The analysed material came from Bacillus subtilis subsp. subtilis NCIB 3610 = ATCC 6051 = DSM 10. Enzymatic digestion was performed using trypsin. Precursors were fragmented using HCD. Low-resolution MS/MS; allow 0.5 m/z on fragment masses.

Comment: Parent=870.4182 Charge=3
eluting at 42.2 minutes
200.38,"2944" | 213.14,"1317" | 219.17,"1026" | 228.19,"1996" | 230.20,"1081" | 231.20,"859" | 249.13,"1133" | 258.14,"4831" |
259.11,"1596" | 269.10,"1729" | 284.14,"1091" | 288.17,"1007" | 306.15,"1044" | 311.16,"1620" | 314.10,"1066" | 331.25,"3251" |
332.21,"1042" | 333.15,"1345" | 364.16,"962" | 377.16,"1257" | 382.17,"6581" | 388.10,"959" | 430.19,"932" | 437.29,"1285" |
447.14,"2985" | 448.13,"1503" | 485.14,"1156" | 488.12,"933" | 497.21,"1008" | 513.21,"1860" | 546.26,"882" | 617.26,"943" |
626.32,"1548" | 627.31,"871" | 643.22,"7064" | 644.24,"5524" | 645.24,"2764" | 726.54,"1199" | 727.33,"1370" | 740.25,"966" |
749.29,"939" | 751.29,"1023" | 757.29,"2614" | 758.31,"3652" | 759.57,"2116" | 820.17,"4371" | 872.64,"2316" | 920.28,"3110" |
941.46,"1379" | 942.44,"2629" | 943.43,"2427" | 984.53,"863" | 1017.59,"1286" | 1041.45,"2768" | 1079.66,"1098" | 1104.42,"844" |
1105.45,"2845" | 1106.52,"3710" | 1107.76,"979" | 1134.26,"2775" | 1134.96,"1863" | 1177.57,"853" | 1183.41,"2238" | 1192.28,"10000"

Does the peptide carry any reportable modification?
No, none.

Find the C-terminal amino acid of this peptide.
Arginine (R).

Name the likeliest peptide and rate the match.
NIDGENQTVWSSNNYLGLASDRR - 0.99

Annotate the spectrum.
| m/z | ion |
|---|---|
| 228.19 | b2 |
| 331.25 | y2 |
| 382.17 | b4-H2O |
| 485.14 | y13+++ |
| 626.32 | b6-NH3 |
| 643.22 | b6 |
| 727.33 | y13++ |
| 820.17 | y14++ |
| 920.28 | y16++ |
| 1041.45 | y18++ |
| 1105.45 | y19++ |
| 1134.26 | y20++ |

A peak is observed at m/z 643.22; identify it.
m/z 643.22 corresponds to b6, i.e. the first 6 residues (NIDGEN), charge 1+.

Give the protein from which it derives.
8-amino-7-oxononanoate synthase 2 (bioF, P53556), residues 35 to 57.

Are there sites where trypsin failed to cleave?
1, C-terminal to R22.

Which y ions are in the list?
y2, y13, y14, y16, y18, y19 and y20.